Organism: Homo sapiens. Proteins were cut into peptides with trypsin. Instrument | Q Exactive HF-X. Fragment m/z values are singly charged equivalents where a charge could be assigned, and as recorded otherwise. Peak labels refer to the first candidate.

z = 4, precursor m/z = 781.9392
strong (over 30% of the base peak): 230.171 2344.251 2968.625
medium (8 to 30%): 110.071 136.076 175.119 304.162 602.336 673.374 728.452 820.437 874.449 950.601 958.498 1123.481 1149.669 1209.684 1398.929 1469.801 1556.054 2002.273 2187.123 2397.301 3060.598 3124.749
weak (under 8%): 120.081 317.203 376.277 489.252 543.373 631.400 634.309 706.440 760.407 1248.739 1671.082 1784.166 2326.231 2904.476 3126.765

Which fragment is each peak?
ion	m/z
y_1+ +K(tmt)	376.277
y_4+ +PAS	631.400
y_5+ +P	728.452
y_8+ +LK(tmt)K(tmt)	1556.054
y_9+ +D	1671.082
y_10+ +L	1784.166
y_12+ +AF	2002.273
y_13+++ +D	706.440
b_1+ +(tmt)-S	317.203
b_4+ +MGE	634.309
b_9+	1123.481
b_16+	2397.301
precursor+	3124.749
imm(F)	120.081
intact tag	230.171

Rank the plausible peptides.
(tmt)-SMGETESGDAFLDLK(tmt)K(tmt)PPASK(tmt) (prob. 0.99)

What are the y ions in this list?
y1, y4, y5, y8, y9, y10, y12 and y13.

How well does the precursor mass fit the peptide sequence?
Calculated m/z: 781.9397; error: -0.6 ppm.

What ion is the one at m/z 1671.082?
The ion y_9+ accounts for m/z 1671.082: the last 9 residues (DLKKPPASK), charge 1+.

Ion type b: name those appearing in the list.
b1, b4, b9 and b16.